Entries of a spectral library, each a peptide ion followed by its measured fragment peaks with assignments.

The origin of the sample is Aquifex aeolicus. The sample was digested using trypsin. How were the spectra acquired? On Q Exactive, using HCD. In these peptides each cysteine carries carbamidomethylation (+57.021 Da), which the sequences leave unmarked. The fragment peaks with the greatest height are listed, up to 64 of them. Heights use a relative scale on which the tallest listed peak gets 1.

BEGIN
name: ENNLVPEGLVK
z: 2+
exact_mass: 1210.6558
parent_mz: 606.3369
166.09		0.12
171.11		0.09 (internal GL)
171.15		0.09
173.13		0.12
175.12		0.08
185.09		0.05
185.17		0.04
197.13		0.04 (internal VP)
199.07		0.04
199.11		0.05
199.14		0.08
201.12		0.07
215.14		0.10
218.15		0.04
226.08		0.10 (b2-H2O)
227.10		0.05 (internal PE)
229.12		0.06
239.09		0.05
243.13		0.06
244.09		0.10 (b2)
244.17		0.05
246.18		0.05 (y2)
247.11		0.05
286.14		0.05
315.20		0.09
319.20		0.04
340.12		0.39 (b3-H2O)
341.11		0.04 (b3-NH3)
342.18		0.04 (internal NNL)
343.16		0.05
346.18		0.05
358.13		0.15 (b3)
369.21		0.05
397.21		0.13 (internal PEGL)
416.29		0.09 (y4)
425.22		0.16
426.20		0.06
443.22		0.04 (a4)
453.21		0.09 (b4-H2O)
468.29		0.06
471.22		0.06 (b4)
496.28		0.12 (internal PEGLV)
507.26		0.06
531.28		0.23
548.83		0.10
549.34		0.04
556.32		0.04
595.34		0.05
642.38		1.00 (y6)
644.37		0.07
741.45		0.33 (y7)
757.45		0.15
767.37		0.05
854.54		0.07 (y8)
865.40		0.06
870.52		0.04
964.47		0.12
968.58		0.06 (y9)
995.53		0.04
999.61		0.05
1013.49		0.06
1014.58		0.11
1214.64		0.07
1215.63		0.05
END
ID confidence: confident

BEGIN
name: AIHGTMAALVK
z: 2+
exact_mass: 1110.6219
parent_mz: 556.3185
151.14		0.06
157.13		0.15 (a2)
166.27		0.06
167.08		0.06
182.08		0.51
186.09		0.07
193.10		0.11
201.12		0.13
219.15		0.64
241.08		0.07
246.18		0.12 (y2)
247.14		0.34
253.12		0.07
266.15		0.07
293.11		0.18
294.18		0.10
303.18		0.11
304.17		0.58
310.14		0.07
322.19		0.30 (b3)
335.44		0.07
347.21		0.14
424.21		0.07
455.25		0.17 (y9-H2O²⁺)
457.13		0.11
464.26		1.00 (y9²⁺)
485.12		0.19
538.25		0.07
569.25		0.13
609.29		0.08
682.33		0.30 (b7)
733.43		0.13 (y7)
753.37		0.38 (b8)
755.36		0.08
790.45		0.52 (y8)
866.45		0.16 (b9)
867.41		0.12
927.51		0.10 (y9)
END
ID confidence: confident